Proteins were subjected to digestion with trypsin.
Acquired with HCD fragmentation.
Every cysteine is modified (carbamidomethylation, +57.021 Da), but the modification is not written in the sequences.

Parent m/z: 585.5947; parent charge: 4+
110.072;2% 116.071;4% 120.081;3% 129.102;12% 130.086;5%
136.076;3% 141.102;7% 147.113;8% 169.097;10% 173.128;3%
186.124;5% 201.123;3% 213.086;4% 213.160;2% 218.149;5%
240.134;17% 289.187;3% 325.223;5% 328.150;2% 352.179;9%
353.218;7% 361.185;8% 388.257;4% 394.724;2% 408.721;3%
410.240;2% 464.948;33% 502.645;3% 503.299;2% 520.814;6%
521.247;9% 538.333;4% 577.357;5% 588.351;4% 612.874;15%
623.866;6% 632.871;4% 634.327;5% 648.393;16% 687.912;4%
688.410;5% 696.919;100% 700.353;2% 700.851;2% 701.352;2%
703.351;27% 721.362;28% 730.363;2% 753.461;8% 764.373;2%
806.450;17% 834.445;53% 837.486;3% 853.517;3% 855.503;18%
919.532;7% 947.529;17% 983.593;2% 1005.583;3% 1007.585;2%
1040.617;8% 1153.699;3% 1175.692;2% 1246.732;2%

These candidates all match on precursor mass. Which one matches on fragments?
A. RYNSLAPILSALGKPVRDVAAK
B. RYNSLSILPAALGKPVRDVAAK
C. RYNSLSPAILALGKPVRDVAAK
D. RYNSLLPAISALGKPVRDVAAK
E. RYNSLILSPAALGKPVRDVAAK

B

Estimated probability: 0.99
Identified fragments: 129.102: y1-H2O, 130.086: y1-NH3, 136.076: immonium Y, 141.102: internal-PA-CO, 147.113: y1, 169.097: internal-PA, 186.124: internal-GK, 201.123: y2-NH3, 218.149: y2, 240.134: internal-PAA, 289.187: y3, 325.223: internal-KPV, 352.179: b6-H2O²⁺, 353.218: internal-LPAA, 361.185: b6²⁺, 388.257: y4, 408.721: b7-H2O²⁺, 410.240: internal-PAALG, 464.948: y14³⁺, 502.645: y15³⁺, 520.814: y10²⁺, 521.247: b4, 538.333: internal-PAALGK, 577.357: y11²⁺, 612.874: y12²⁺, 634.327: b5, 648.393: y13²⁺, 687.912: y14-H2O²⁺, 688.410: y14-NH3²⁺, 696.919: y14²⁺, 703.351: b6-H2O, 721.362: b6, 753.461: y15²⁺, 806.450: a7, 834.445: b7, 837.486: y8-H2O, 853.517: y17²⁺, 855.503: y8, 919.532: a8, 947.529: b8, 983.593: y9, 1040.617: y10, 1153.699: y11